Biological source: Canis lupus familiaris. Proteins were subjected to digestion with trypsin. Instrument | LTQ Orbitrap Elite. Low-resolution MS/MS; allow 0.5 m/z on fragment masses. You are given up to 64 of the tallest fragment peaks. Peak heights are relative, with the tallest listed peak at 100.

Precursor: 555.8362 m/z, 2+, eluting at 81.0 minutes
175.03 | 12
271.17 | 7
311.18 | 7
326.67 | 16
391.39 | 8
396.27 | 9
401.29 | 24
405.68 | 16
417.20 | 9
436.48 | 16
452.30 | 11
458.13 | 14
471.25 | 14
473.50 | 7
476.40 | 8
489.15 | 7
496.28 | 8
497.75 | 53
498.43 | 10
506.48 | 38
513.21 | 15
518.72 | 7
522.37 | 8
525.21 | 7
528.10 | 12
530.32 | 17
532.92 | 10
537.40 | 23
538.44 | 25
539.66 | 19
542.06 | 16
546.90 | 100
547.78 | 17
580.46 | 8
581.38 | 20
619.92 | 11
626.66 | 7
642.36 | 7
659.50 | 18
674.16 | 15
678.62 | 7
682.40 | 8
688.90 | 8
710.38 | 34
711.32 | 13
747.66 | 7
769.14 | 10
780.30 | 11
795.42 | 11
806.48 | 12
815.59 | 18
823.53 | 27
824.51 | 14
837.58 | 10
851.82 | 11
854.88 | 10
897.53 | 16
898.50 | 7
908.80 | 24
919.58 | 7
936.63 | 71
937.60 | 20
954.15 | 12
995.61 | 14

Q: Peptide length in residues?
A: A total of 9 residues.

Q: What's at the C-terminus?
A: Arginine (R)

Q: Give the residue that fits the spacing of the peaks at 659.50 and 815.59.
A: That is a gap of 156.09, so it matches arginine (R) (residue mass 156.10).

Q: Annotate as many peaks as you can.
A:
546.90	precursor-H2O²⁺
936.63	b8
506.48	y8²⁺
710.38	b6
823.53	b7
401.29	y3
581.38	b5
937.60	b8+i
815.59	y6
659.50	y5
530.32	y4
897.53	y7-NH3
824.51	b7+i
711.32	b6+i
175.03	y1
806.48	b7-NH3
452.30	b4
682.40	a6
898.50	y7-NH3+i
919.58	b8-NH3
271.17	y2-NH3
642.36	y5-NH3

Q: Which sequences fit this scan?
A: VPVREELLR 0.99

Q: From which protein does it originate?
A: Na(+)/H(+) exchange regulatory cofactor NHE-RF (NHERF1, A0A8P0SA85), residues 104 to 112; number of other genes with the same peptide: 1.

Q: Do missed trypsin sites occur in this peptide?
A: 1 missed: after R4.

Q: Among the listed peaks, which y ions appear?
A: y1, y3, y4, y5, y6 and y8.